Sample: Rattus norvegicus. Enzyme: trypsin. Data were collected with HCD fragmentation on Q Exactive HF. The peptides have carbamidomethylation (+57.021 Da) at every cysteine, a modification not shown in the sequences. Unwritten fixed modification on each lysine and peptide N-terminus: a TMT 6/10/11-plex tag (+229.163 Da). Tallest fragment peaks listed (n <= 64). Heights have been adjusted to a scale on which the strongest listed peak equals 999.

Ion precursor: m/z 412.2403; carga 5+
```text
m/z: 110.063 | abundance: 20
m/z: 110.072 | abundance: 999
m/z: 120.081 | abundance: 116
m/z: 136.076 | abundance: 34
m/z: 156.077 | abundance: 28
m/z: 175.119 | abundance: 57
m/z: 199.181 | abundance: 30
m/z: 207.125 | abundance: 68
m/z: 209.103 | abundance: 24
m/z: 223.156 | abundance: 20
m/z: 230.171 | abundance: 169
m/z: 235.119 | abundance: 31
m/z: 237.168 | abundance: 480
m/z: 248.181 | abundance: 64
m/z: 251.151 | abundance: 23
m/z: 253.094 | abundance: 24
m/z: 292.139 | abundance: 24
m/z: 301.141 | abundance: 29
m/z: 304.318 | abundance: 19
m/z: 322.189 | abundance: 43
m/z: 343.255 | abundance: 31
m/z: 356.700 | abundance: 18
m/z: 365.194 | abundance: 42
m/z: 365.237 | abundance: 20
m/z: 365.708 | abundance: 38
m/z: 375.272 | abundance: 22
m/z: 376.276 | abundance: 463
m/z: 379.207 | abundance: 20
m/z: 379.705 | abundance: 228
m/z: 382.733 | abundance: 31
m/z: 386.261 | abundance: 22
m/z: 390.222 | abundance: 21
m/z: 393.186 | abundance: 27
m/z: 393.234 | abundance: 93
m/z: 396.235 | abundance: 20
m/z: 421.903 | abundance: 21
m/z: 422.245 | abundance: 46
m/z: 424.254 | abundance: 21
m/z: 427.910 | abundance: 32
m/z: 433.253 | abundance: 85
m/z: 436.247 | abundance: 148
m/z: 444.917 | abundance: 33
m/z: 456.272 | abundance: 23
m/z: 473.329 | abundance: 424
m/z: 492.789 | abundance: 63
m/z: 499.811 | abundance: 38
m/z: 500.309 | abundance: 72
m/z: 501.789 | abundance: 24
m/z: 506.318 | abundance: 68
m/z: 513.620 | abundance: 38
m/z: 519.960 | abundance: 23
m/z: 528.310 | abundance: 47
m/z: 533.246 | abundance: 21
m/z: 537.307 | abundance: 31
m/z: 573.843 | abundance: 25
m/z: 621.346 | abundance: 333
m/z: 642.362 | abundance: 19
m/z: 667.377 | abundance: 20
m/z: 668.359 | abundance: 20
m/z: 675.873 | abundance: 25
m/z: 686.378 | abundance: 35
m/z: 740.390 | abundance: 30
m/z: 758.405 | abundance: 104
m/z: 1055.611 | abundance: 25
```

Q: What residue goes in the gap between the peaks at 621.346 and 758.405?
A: The distance between the peaks is 137.059, which fits the residue mass of histidine (H), 137.059.

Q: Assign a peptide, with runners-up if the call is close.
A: YLDHLLAHTGPHPK (confidence 0.99)

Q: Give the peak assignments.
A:
- 110.072: imm H
- 136.076: imm Y
- 207.125: int(PH-CO)
- 209.103: int(AH)
- 223.156: int(HL-CO)
- 230.171: cleaved tag
- 235.119: int(PH)
- 237.168: y2(2+)
- 251.151: int(HL)
- 253.094: int(DH)
- 292.139: int(GPH)
- 322.189: int(LAH)
- 365.237: a1
- 376.276: y1
- 379.705: b4(2+)
- 382.733: y5(2+)
- 393.186: int(HTGP)
- 393.234: b1
- 396.235: y9(3+)
- 424.254: y6-H2O(2+)
- 436.247: b5(2+)
- 473.329: y2
- 492.789: b6(2+)
- 501.789: y7(2+)
- 506.318: b2
- 528.310: b7(2+)
- 537.307: y8(2+)
- 621.346: b3
- 675.873: b10(2+)
- 740.390: b4-H2O
- 758.405: b4
- 1055.611: b7